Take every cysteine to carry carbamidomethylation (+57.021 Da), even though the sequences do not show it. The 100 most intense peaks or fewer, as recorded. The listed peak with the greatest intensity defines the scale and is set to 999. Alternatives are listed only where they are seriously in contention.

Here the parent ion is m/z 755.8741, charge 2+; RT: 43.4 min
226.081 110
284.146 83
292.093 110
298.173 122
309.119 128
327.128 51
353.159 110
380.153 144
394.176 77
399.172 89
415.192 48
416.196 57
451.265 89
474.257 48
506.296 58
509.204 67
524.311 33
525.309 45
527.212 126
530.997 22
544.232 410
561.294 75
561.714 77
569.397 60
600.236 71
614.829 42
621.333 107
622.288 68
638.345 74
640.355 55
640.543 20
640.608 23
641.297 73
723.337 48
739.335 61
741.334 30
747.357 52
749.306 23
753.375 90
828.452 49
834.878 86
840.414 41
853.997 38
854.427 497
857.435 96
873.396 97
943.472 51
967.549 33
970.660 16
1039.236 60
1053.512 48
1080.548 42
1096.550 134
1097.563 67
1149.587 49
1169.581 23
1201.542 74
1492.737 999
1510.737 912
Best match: QNTAEITDNLTYK (prob. 0.99)
Chemical formula: C64H103N17O25
Calculated monoisotopic mass: 1509.7311 Da
Bonds covered: 6 of 12
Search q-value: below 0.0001
From protein: TonB-dependent transporter Oar-like beta-barrel domain-containing protein (Fjoh_3920, A5FCY5)
Taxon: Flavobacterium johnsoniae
Residues whose order the peaks leave open: Q1-A4, L10-K13
Interpreted peaks:
b2-NH3 226.081
b3-NH3 327.128
b4 415.192
y4-H2O 506.296
y4 524.311
b5-NH3 527.212
b5 544.232
y5-NH3 621.333
y5 638.345
b7-NH3 741.334
precursor-NH3(2+) 747.357
y6 753.375
y7 854.427
b8 873.396
y9 1096.550
y10-H2O 1149.587
precursor 1510.737

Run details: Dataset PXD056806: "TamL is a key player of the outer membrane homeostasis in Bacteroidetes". The material is from Flavobacterium johnsoniae. Sample details: medium: CYE medium. The proteins were cleaved with trypsin. MS instrument: timsTOF Pro.